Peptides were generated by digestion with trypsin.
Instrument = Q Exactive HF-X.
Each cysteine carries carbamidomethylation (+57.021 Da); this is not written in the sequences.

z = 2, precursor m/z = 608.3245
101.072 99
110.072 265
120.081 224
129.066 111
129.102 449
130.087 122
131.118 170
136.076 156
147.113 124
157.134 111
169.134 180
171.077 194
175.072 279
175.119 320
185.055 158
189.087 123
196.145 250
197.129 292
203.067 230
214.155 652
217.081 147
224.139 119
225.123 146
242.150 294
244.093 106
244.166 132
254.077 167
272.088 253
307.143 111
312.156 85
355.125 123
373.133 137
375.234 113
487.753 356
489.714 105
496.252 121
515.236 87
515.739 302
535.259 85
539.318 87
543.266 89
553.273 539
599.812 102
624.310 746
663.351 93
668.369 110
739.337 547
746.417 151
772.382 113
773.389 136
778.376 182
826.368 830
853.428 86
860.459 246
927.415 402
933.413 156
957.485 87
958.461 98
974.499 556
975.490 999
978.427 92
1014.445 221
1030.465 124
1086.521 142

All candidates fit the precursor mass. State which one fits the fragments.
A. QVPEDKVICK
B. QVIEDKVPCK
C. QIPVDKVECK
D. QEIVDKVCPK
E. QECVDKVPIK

C fits best.

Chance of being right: 0.99
Labelled peaks: 101.072 = a1 | 129.102 = y1-H2O | 130.087 = y1-NH3 | 147.113 = y1 | 214.155 = a2 | 224.139 = b2-H2O | 225.123 = b2-NH3 | 242.150 = b2 | 307.143 = y2 | 312.156 = int. PVD | 487.753 = y8++ | 535.259 = y4 | 539.318 = int. PVDKV | 599.812 = parent-NH3++ | 663.351 = y5 | 778.376 = y6 | 974.499 = y8
Further peaks fit a co-eluting peptide: DSSTSDAGSFSR (2+, m/z 608.76): 175.119 = y1 | 203.067 = b2 | 496.252 = y4 | 553.273 = y5 | 624.310 = y6 | 739.337 = y7 | 826.368 = y8 | 927.415 = y9 | 1014.445 = y10